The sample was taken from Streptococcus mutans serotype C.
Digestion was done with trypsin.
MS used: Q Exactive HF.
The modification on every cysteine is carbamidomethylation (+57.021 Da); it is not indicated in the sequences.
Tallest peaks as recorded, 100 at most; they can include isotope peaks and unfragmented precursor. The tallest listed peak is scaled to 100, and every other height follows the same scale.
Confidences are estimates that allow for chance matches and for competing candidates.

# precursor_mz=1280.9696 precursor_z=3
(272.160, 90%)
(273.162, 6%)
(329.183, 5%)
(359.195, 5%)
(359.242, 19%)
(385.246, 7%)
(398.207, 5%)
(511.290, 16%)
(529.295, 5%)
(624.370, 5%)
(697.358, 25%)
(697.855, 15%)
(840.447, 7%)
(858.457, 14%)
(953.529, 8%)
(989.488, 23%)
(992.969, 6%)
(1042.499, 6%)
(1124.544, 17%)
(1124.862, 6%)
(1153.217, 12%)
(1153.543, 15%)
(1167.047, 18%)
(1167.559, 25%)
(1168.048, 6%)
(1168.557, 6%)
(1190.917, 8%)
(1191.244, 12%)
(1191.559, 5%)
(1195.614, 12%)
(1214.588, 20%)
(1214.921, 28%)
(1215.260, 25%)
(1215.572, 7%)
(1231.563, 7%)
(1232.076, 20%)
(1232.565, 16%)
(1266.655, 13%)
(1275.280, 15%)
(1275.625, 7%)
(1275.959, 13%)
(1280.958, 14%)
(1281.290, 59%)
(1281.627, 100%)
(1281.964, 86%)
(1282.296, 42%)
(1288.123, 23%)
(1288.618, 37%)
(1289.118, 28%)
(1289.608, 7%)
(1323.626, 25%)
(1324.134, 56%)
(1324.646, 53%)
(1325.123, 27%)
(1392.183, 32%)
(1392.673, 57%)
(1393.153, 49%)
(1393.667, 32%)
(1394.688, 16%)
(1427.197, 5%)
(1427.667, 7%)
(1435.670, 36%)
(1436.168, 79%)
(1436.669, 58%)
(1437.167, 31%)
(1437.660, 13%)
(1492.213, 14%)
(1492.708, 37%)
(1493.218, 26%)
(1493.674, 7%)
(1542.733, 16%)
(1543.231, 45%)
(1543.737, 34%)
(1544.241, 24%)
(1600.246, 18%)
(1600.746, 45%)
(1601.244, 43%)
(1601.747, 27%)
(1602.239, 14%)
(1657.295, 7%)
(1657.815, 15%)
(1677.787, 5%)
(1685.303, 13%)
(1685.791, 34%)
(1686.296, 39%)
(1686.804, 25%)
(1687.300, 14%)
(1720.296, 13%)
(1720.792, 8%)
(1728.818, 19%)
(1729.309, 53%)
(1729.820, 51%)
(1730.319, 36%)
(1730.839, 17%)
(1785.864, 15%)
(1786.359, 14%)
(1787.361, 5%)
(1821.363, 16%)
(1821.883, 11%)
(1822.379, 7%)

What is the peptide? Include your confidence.
TVALSGLDTLSHALESYVSVMASDFTRPWSMEAIR [99%]

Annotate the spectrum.
- y3, 359.24
- y8, 989.49
- y11(2+), 697.36
- y20(2+), 1167.05
- y21(2+), 1231.56
- y22(2+), 1288.12
- y23(2+), 1323.63
- y24(2+), 1392.18
- y25(2+), 1435.67
- y26(2+), 1492.21
- y27(2+), 1542.73
- y28(2+), 1600.25
- y30(2+), 1685.30
- y31(2+), 1728.82
- b3, 272.16
- b4, 385.25
- b6, 529.30
- b9, 858.46
- b12, 1195.61
- b13, 1266.66
- y25-17(2+), 1427.20
- y31-17(2+), 1720.30
- b6-18, 511.29
- b7-18, 624.37
- b9-18, 840.45
- b10-18, 953.53
- b24-18(2+), 1215.57
- precursor-17(3+), 1275.28
- precursor(3+), 1280.96
- b3 M+1, 273.16
- y11(2+) M+1, 697.86
- y20(2+) M+1, 1167.56
- precursor-17(3+) M+1, 1275.63
- precursor-17(3+) M+2, 1275.96
- precursor(3+) M+1, 1281.29
- precursor(3+) M+2, 1281.63
- precursor(3+) M+3, 1281.96
- y22(2+) M+1, 1288.62
- y22(2+) M+2, 1289.12
- y23(2+) M+1, 1324.13
- y23(2+) M+2, 1324.65
- y24(2+) M+1, 1392.67
- y25(2+) M+1, 1436.17
- y25(2+) M+2, 1436.67
- y25(2+) M+3, 1437.17
- y26(2+) M+1, 1492.71
- y26(2+) M+2, 1493.22
- y27(2+) M+1, 1543.23
- y27(2+) M+2, 1543.74
- y27(2+) M+3, 1544.24
- y28(2+) M+1, 1600.75
- y28(2+) M+2, 1601.24
- y28(2+) M+3, 1601.75
- y30(2+) M+1, 1685.79
- y30(2+) M+2, 1686.30
- y30(2+) M+3, 1686.80
- y31-17(2+) M+1, 1720.79
- y31(2+) M+1, 1729.31
- y31(2+) M+2, 1729.82
- y31(2+) M+3, 1730.32

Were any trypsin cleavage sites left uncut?
No site was missed.